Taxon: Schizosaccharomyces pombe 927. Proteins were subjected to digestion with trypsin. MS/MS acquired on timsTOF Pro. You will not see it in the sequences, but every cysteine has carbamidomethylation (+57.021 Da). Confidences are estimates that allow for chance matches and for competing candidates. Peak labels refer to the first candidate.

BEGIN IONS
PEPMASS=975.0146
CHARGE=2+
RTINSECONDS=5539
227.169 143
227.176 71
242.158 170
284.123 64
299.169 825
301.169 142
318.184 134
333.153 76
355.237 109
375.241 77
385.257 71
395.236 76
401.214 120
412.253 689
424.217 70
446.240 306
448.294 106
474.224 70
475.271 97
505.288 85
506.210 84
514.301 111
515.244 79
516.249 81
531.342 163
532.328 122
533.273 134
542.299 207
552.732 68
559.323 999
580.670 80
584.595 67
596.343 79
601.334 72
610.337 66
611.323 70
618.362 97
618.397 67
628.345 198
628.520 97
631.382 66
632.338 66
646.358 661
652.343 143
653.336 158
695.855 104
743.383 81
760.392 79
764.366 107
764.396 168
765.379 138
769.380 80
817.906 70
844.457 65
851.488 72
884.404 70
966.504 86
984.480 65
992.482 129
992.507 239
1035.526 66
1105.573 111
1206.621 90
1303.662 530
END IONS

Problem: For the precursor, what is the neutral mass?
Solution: The calculation (m/z − 1.00728) × 2 returns 1948.015 Da.

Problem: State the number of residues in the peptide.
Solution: Residues: 17.

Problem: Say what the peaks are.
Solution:
- 764.366: y6
- 992.482: y8 +DL
- 1105.573: y9 +L
- 1206.621: y10 +T
- 1303.662: y11 +P
- 652.343: y11++
- 695.855: y12++ +S
- 769.380: y13++ +F
- 299.169: b3 +GQI
- 412.253: b4 +L
- 559.323: b5 +F
- 646.358: b6 +S
- 844.457: b8 +PT
- 760.392: y13-H2O++
- 395.236: b4-NH3
- 542.299: b5-NH3
- 628.345: b6-H2O
- 618.362: a6
- 966.504: precursor-NH3++
- 227.176: int(IL)

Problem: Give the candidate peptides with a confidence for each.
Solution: GQILFSPTLDLTCSLQR (99%)

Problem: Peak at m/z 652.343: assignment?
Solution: The peak at m/z 652.343 is assigned to y11++, which represents the last 11 residues (PTLDLTCSLQR), charge 2+.

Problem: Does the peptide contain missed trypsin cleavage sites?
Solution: Zero missed sites.

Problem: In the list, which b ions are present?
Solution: b3, b4, b5, b6 and b8.